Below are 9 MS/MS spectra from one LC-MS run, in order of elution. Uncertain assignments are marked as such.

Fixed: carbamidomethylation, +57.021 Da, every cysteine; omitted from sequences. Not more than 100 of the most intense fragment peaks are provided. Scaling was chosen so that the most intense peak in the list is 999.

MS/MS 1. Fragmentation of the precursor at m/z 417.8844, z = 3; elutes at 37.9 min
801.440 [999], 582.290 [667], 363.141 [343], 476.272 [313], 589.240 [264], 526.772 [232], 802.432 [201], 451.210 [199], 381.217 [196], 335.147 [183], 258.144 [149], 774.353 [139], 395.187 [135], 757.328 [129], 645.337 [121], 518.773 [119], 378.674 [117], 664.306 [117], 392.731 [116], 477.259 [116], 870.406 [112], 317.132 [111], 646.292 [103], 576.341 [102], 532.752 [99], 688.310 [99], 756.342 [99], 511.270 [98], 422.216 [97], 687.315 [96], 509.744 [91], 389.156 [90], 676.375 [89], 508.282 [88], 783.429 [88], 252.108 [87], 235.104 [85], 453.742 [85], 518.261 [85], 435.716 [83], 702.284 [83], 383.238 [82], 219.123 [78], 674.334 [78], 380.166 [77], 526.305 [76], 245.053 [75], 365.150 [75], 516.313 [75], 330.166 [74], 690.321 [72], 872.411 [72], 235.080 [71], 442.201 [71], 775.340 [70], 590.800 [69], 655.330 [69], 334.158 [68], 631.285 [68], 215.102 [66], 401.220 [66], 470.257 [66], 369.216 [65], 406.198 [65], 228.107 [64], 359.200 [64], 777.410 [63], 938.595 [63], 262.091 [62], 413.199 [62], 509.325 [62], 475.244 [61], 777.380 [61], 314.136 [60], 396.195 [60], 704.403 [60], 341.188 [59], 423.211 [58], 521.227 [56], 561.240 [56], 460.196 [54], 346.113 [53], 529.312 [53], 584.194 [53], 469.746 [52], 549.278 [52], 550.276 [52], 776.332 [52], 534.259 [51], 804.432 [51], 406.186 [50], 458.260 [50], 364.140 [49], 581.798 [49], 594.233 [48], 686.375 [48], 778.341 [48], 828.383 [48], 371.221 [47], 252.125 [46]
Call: AQNHPEVSIQ[Deamidated]K
Probability: 0.95
Close rivals: n/a
Modifications: deamidation on Q10
Chemical formula: C53H86N16O19
Order not fixed by the main ion series: P5-V7, S8-K11
Peak labels:
258.144,y2-H2O
330.166,internal SIQ[Deamidated]
380.166,internal QNH
401.220,y7++
423.211,a4
451.210,b4
458.260,y4-H2O
469.746,y8++
476.272,y4
518.261,y9-NH3++
526.772,y9++
581.798,y10-H2O++
582.290,y10-NH3++
590.800,y10++
655.330,internal PEVSIQ[Deamidated]
686.375,y6-H2O
783.429,y7-H2O
801.440,y7

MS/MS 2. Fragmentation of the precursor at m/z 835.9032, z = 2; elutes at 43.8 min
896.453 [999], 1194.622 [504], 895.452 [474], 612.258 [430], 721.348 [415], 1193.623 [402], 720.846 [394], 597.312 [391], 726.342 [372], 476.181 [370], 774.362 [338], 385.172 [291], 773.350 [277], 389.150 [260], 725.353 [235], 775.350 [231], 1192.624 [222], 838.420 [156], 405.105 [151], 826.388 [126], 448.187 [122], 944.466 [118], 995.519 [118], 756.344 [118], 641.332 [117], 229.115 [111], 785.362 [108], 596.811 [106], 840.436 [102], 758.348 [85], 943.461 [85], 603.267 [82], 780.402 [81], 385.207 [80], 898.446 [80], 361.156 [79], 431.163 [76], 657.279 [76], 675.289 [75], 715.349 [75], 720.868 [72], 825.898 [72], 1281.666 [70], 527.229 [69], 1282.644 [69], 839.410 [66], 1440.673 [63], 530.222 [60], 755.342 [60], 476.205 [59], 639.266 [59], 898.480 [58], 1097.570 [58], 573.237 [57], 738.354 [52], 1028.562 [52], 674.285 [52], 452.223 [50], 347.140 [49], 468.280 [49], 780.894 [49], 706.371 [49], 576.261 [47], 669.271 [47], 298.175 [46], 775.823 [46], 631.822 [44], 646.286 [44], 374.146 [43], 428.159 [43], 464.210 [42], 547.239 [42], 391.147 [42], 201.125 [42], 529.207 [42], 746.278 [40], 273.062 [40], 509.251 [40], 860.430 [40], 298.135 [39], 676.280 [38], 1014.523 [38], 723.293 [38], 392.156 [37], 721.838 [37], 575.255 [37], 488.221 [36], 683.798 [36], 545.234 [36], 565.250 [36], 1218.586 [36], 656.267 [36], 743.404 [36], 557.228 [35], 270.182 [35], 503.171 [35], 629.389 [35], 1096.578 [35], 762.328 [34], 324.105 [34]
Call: VECSPTVGLICYNR at M+3
Probability: 0.99
Close rivals: n/a
Modifications: only the fixed ones
Chemical formula: C70H114N20O23S2
Order not fixed by the main ion series: V1-E2, Y12-R14
Peak labels:
201.125,a2
229.115,b2
270.182,internal VGL
298.175,internal PTV
361.156,a3
385.207,internal SPTV
389.150,b3
448.187,a4
452.223,y3
468.280,internal PTVGL
476.181,b4
573.237,b5
596.811,y10++
597.312,y10++ isotope
612.258,y4
631.822,y11-NH3++
646.286,a6
656.267,b6-H2O
674.285,b6
675.289,b6 isotope
725.353,y5
755.342,b7-H2O
756.344,b7-H2O isotope
773.350,b7
825.898,p-NH3++
838.420,y6
895.452,y7
896.453,y7 isotope
943.461,b9
944.466,b9 isotope
1192.624,y10
1193.623,y10 isotope
1194.622,y10 2nd isotope

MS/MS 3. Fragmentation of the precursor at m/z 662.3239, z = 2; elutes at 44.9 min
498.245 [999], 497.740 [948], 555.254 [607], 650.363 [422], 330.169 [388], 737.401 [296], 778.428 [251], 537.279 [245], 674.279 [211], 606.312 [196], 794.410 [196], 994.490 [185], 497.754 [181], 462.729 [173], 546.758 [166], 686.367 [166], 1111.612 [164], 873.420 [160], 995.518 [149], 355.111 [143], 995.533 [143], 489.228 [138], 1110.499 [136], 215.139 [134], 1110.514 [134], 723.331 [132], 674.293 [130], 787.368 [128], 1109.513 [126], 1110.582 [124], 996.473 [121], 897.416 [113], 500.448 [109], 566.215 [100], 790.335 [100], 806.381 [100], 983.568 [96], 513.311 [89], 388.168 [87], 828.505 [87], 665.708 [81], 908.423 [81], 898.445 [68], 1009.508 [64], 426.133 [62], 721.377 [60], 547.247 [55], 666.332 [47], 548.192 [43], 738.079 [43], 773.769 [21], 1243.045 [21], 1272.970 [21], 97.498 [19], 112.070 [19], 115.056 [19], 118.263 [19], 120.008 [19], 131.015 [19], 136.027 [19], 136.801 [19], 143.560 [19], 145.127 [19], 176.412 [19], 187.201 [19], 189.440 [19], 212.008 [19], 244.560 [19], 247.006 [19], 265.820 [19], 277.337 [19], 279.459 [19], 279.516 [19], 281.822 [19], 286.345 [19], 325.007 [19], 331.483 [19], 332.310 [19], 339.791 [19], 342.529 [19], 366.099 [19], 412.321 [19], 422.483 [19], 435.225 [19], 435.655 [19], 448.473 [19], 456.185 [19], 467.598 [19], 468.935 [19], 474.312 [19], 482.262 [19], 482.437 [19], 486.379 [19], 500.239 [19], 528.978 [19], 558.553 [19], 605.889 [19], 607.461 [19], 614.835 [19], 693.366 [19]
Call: TLDPCSLNTFR
Probability: 0.99
Close rivals: n/a
Modifications: only the fixed ones
Chemical formula: C56H90N16O19S
Order not fixed by the main ion series: T1-L2, N8-R11
Peak labels:
215.139,b2
330.169,b3
489.228,y8-NH3++
497.740,y8++
498.245,y8++ isotope
537.279,y4
555.254,y9++
650.363,y5
674.279,b6
737.401,y6
787.368,b7
897.416,y7
994.490,y8
1109.513,y9
1110.514,y9 isotope

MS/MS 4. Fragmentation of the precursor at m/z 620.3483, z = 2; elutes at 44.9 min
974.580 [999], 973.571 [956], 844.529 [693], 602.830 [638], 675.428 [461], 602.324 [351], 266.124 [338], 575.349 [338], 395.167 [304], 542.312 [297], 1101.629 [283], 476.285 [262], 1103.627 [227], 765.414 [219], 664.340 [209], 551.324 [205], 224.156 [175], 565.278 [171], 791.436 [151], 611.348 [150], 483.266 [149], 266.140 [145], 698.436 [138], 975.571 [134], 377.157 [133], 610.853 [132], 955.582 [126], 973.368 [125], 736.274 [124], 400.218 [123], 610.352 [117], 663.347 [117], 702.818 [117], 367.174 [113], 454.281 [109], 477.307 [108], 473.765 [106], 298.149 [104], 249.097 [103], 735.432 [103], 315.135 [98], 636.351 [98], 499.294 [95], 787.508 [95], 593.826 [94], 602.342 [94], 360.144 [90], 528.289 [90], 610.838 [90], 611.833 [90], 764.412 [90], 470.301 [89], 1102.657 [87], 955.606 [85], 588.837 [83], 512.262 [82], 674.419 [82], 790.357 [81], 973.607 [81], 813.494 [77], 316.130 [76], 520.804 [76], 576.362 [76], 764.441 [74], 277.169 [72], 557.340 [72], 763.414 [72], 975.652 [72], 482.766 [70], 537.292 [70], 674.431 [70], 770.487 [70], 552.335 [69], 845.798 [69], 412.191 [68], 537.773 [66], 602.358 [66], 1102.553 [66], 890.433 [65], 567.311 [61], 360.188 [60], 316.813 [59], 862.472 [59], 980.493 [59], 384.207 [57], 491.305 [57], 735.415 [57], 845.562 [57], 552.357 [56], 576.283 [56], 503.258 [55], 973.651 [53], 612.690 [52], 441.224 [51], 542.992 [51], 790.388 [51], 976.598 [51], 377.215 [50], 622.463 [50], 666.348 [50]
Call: HQEGLVVVTTR at M+1
Probability: 0.99
Close rivals: n/a
Modifications: none
Chemical formula: C53H91N17O17
Order not fixed by the main ion series: T9-R11
Peak labels:
249.097,b2-NH3
266.124,b2
360.188,y3-NH3
367.174,a3
377.157,b3-H2O
377.215,y3
395.167,b3
476.285,y4
542.312,y10-H2O++
551.324,y10++
557.340,y5-H2O
565.278,b5
575.349,y5
610.838,p-H2O++
636.351,a6
664.340,b6
674.419,y6
675.428,y6 isotope
735.415,a7
763.414,b7
764.412,b7 isotope
770.487,y7-NH3
787.508,y7
844.529,y8
862.472,b8
973.571,y9
974.580,y9 isotope
1101.629,y10

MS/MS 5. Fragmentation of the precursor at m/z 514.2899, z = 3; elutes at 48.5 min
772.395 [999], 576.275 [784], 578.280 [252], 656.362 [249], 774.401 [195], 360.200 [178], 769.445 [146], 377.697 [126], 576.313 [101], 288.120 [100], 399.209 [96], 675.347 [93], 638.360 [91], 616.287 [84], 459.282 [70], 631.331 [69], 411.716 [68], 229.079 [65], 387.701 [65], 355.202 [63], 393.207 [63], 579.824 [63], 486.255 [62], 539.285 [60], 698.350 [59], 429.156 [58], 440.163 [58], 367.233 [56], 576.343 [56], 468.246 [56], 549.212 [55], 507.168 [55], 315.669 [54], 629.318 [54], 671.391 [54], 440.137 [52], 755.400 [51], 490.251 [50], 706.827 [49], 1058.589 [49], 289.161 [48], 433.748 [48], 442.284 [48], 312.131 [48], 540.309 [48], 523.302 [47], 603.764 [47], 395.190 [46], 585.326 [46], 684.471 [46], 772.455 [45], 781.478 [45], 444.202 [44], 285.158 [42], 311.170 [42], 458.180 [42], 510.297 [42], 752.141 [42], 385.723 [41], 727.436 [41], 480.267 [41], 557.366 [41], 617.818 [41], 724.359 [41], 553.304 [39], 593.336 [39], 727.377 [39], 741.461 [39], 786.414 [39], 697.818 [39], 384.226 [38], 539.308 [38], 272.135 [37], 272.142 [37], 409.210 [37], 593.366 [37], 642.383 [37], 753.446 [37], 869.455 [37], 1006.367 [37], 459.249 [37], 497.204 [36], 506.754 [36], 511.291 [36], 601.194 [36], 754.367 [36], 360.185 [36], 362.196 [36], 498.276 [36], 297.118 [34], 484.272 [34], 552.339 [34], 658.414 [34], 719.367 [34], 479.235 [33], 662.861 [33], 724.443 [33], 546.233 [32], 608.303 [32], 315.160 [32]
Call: VN[Deamidated]GVLTALPVSEAGGR
Probability: 0.85
Close rivals: something else, probability 0.15
Modifications: deamidation on N2
Chemical formula: C66H113N19O23
Order not fixed by the main ion series: V1-L5, S11-E12, G14-R16
Peak labels:
272.135,y3-NH3
288.120,internal SEA
289.161,y3
360.200,y4
377.697,y8-H2O++
484.272,b5
576.275,y6
585.326,b6
656.362,b7
675.347,y7
769.445,b8
772.395,y8

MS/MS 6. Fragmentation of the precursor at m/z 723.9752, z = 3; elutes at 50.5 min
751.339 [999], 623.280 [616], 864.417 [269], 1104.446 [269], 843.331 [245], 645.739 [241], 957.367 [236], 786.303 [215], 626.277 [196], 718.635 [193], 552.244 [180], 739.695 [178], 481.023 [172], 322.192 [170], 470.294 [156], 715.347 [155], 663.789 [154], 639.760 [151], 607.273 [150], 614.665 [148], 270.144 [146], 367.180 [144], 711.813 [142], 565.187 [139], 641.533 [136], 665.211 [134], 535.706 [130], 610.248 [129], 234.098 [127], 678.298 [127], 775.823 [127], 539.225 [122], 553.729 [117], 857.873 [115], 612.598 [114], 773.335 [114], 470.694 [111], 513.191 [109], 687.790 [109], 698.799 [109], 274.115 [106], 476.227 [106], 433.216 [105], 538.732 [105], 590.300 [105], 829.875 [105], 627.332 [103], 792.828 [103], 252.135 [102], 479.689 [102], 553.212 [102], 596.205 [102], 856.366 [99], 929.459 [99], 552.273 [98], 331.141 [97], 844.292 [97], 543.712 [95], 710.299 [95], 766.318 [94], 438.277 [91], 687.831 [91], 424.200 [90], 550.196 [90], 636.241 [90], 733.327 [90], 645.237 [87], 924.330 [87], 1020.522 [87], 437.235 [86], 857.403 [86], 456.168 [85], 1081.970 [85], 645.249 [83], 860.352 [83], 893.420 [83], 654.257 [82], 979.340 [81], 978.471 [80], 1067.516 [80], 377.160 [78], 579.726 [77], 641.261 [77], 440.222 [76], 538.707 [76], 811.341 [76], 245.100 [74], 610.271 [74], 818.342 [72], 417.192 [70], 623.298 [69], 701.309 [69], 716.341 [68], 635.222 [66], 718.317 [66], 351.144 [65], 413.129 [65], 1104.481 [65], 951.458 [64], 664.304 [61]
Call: GHTCGLCGNFN[Deamidated]SIQADDFR
Probability: 0.85
Close rivals: GHTCGLCGN[Deamidated]FNSIQADDFR, probability 0.05
The fragments leave the site open.
Modifications: deamidation on N11
Chemical formula: C89H132N28O32S2
Order not fixed by the main ion series: G1-C4, F18-R19
Peak labels (top candidate):
322.192,y2
424.200,y7-NH3++
456.168,b4
476.227,y8++
513.191,b5
543.712,b10-H2O++
552.244,y4
607.273,y10++
623.280,y5
626.277,b6
645.237,b12-NH3++
664.304,y11++
710.299,b13++
733.327,y6-H2O
751.339,y6
786.303,b7
843.331,b8
857.873,y15++
864.417,y7
951.458,y8
957.367,b9
1104.446,b10

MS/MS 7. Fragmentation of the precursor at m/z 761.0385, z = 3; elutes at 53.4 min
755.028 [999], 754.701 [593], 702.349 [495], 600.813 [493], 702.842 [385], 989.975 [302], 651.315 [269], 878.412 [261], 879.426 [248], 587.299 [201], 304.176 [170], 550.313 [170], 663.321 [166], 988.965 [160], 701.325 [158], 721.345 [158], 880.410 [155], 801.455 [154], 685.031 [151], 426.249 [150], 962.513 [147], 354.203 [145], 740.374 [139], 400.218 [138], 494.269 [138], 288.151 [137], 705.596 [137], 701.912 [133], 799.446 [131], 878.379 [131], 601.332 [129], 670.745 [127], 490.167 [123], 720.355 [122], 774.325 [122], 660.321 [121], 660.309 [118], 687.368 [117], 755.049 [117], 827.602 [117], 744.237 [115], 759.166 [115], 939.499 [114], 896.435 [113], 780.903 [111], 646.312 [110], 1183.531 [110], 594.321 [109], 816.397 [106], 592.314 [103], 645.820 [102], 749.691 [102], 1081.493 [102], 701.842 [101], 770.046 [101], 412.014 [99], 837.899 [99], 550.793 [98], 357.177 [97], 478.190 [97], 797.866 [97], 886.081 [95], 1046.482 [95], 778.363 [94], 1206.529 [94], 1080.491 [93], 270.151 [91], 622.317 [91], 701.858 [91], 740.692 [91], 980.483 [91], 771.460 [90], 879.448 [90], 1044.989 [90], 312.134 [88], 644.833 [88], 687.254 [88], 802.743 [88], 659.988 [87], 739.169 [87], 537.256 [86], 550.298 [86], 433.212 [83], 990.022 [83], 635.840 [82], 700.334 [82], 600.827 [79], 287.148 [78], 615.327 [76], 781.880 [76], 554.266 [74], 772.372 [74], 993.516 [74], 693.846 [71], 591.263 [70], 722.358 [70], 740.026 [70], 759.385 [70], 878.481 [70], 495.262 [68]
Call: FRPGEVIYHTSDGTGGCISAR at M+1
Probability: 0.99
Close rivals: n/a
Modifications: only the fixed ones
Chemical formula: C97H150N30O32S
Order not fixed by the main ion series: F1-R2, P3-E5, S11-D12, G13-T14, C17-R21
Peak labels:
287.148,b2-NH3
304.176,b2
550.298,b9++
587.299,b5
591.263,y12++
600.813,b10++
663.321,y6
701.842,b12++
702.349,b12++ isotope
720.355,y7
721.345,b13-H2O++
754.701,p-H2O+++
755.028,p-NH3+++
772.372,b14-NH3++
797.866,y15++
799.446,b7
837.899,b16++
878.412,y9
962.513,b8
988.965,y19++
1044.989,b20-NH3++
1080.491,y11
1081.493,y11 isotope

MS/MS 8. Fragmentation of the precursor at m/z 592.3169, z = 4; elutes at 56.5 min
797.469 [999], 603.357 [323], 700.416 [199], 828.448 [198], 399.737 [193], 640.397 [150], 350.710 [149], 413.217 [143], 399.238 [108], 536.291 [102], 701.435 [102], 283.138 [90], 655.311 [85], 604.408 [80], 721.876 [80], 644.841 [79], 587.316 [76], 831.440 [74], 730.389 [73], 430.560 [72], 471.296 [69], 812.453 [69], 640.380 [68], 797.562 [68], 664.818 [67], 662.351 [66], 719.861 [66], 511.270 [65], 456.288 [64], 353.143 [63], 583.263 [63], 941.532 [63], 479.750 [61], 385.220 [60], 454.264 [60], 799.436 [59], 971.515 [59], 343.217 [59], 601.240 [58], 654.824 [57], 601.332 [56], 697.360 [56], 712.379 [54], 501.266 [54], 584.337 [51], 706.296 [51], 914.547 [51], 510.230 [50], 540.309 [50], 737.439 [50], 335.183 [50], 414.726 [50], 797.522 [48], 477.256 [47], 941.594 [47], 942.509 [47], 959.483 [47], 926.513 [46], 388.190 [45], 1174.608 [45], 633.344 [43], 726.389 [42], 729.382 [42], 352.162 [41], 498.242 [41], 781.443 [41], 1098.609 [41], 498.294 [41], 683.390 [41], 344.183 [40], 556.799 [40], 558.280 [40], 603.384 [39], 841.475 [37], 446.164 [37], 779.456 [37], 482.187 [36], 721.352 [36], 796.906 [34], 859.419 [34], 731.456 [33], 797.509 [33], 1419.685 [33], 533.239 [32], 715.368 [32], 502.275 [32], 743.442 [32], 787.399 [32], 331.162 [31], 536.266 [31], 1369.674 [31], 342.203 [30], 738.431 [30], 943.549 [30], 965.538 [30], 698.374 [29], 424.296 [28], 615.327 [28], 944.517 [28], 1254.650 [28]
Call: LSDGKVEVIETDPGQPPPFAIR at M+1
Probability: 0.85
Close rivals: something else, probability 0.15
Modifications: none
Chemical formula: C106H169N27O34
Order not fixed by the main ion series: L1-K5, V6-E7, E10-D12, P13-Q15, P18-R22
Peak labels:
283.138,internal PGQ
342.203,y6-NH3++
344.183,internal IET
350.710,y6++
399.238,y7++
399.737,y7++ isotope
413.217,internal PPFA
414.726,b8++
501.266,b5
540.309,y10++
603.357,y5
683.390,y6-NH3
700.416,y6
729.382,b7
730.389,b7 isotope
797.469,y7
828.448,b8
941.532,b9
965.538,y9-NH3

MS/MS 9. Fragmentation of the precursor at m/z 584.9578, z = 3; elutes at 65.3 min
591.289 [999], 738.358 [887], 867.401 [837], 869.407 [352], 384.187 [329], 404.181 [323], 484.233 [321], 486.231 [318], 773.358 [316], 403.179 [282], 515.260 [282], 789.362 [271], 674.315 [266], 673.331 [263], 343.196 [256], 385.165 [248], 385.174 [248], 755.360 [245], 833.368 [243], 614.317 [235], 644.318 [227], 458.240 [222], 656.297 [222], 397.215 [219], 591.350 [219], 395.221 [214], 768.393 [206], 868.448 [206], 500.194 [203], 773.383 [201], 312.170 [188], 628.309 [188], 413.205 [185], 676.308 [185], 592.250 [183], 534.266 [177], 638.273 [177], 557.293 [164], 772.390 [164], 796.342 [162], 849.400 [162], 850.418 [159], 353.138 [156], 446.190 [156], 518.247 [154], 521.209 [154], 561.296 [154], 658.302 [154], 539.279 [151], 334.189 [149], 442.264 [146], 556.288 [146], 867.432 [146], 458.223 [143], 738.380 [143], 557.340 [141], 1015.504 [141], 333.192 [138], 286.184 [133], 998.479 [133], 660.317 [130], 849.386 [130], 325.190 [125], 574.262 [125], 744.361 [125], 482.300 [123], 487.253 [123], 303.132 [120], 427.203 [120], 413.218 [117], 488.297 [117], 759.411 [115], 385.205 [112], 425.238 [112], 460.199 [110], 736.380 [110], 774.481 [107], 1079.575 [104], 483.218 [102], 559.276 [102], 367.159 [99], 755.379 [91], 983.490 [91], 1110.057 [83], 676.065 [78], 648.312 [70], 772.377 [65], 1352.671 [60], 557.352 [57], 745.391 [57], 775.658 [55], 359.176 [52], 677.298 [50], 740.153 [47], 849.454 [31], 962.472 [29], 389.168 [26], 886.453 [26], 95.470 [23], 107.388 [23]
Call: SQ[Deamidated]SVVGDVLEFGNSWK
Probability: 0.80
Close rivals: SQSVVGDVLEFGNSWK at M+1, probability 0.05; something else, probability 0.15
The extra dalton could be deamidation or an isotope peak.
Peak labels (top candidate):
333.192,y2
343.196,internal SVVG
385.174,b4-H2O
403.179,b4
534.266,y4
559.276,b6
574.262,y5-NH3
591.289,y5
656.297,b7-H2O
738.358,y6
755.360,b8-H2O
773.358,b8
849.386,y7-H2O
867.401,y7
868.448,b9-H2O
886.453,b9
962.472,y8-H2O
998.479,b10-NH3
1015.504,b10

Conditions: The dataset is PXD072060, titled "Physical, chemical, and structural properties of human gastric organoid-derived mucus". The study covers Homo sapiens and Sus scrofa domesticus. Proteolysis was carried out with trypsin. Data acquired on Bruker Daltonics timsTOF series.